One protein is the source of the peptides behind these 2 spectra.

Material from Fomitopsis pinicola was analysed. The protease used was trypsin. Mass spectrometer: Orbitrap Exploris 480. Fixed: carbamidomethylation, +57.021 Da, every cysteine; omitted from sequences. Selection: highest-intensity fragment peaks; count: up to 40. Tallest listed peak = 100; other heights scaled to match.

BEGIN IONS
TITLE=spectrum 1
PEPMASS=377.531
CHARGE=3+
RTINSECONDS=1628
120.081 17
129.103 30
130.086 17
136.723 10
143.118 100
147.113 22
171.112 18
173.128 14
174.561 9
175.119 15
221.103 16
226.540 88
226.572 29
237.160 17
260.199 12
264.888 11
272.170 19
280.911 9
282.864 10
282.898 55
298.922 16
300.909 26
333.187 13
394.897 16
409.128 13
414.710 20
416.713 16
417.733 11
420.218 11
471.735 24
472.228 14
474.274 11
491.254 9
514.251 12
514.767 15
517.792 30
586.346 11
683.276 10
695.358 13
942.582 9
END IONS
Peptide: GLQHCFQLK [0.99]
Interpreted peaks:
  120.081 imm. F
  129.103 y1-18
  130.086 y1-17
  143.118 a2
  147.113 y1
  171.112 b2
  260.199 y2
  416.713 y6^2+
  472.228 y7-17^2+
  695.358 y5

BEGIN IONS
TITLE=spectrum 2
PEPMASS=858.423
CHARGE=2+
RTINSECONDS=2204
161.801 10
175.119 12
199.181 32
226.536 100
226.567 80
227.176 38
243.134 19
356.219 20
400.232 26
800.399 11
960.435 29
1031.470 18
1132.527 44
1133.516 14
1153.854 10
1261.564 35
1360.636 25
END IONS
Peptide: LLEVETACTNGQPQR [0.99]
Interpreted peaks:
  175.119 y1
  199.181 a2
  227.176 b2
  243.134 internal-LE
  356.219 b3
  400.232 y3
  800.399 y7
  960.435 y8
  1031.470 y9
  1132.527 y10
  1261.564 y11
  1360.636 y12

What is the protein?
FAD/NAD-binding domain-containing protein (FOMPIDRAFT_97467, S8F070, Fomitopsis schrenkii).

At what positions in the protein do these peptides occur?
LLEVETACTNGQPQR (239-253), GLQHCFQLK (276-284).

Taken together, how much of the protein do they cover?
24 of 675 amino acid residues (4%).